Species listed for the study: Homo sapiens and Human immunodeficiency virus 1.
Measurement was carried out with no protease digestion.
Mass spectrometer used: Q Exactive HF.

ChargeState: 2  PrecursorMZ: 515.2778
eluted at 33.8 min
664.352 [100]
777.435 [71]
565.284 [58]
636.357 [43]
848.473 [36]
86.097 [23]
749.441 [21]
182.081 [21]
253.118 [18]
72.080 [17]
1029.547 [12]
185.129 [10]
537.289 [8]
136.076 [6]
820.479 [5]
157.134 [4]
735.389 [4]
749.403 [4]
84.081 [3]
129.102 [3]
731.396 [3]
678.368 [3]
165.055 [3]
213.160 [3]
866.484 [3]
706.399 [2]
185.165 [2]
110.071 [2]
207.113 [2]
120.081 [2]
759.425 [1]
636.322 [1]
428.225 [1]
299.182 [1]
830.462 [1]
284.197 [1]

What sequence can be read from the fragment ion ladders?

The precursor ion at m/z 515.2778 carries charge 2+, so its neutral mass is 1028.541 Da.

From the N-terminus, the b series, with one proton (1.007) as its origin:
b ion 299.182: +298.175 = a gap, left open
b ion 428.225: +129.043 = E
b ion 565.284: +137.059 = H
b ion 664.352: +99.068 = V
b ion 777.435: +113.083 = L/I
b ion 848.473: +71.038 = A
Interval from the last b ion to the full peptide (MH+ less H2O): 163.06 = Y

These steps get as far as [gap 298.175]EHVLAY, leaving the gaps open. L = Leu or Ile.

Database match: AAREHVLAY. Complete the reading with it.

The gap of 298.175 is AAR, calculated 298.175.
Peptide mass: 1028.540 Da (calculated).

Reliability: 0.99
Assigned peaks: imm V 72.080 | imm L/I 86.097 | imm H 110.071 | imm Y 136.076 | internal LA-CO 157.134 | y1 182.081 | internal LA 185.129 | internal VL-CO 185.165 | internal VL 213.160 | y2 253.118 | internal VLA 284.197 | b3 299.182 | b4 428.225 | a5 537.289 | b5 565.284 | a6 636.357 | b6 664.352 | a7 749.441 | b7-H2O 759.425 | b7 777.435 | a8 820.479 | b8-H2O 830.462 | b8 848.473 | prec 1029.547